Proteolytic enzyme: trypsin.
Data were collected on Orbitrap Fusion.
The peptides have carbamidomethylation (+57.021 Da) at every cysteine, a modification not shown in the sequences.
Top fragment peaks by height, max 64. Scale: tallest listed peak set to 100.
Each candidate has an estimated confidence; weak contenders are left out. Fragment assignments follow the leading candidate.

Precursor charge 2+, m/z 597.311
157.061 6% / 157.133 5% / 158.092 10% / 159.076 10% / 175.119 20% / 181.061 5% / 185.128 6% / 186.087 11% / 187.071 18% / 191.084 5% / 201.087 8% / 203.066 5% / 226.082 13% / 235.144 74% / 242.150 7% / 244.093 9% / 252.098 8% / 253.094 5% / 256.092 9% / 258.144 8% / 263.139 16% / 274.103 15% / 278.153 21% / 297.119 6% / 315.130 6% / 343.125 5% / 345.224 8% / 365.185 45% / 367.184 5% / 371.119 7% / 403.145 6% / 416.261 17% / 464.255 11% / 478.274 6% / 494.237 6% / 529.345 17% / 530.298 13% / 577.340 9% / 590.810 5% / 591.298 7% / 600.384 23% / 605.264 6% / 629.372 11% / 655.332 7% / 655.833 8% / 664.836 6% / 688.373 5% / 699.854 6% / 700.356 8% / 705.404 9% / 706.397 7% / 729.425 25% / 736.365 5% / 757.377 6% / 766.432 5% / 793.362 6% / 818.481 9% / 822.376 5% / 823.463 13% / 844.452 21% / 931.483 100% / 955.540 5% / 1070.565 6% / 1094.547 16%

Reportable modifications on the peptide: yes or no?
None.

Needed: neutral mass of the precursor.
It is 1192.607 Da, since (m/z − 1.00728) × 2 gives that value.

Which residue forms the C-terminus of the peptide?
The residue is arginine (R).

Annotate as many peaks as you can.
175.12 y1+ | 345.22 y3+ | 416.26 y4+ | 529.35 y5+ | 600.38 y6+ | 729.43 y7+ | 844.45 y8+ | 931.48 y9+ | 1094.55 y10+ | 263.14 b2+ | 158.09 y1-NH3+ | 235.14 a2+ | 157.13 int AL-CO | 185.13 int AL | 201.09 int EA | 203.07 int SD | 242.15 int AAV | 403.15 int SDEA

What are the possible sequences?
VYSDEALAAVR (prob. 99%)
Likely co-fragmented peptide: SGENAEQDHLQLVSMK (3+), giving 274.10 b3+ | 278.15 y2+ | 365.19 y3+ | 464.26 y4+ | 577.34 y5+ | 818.48 y7+ | 955.54 y8+ | 1070.57 y9+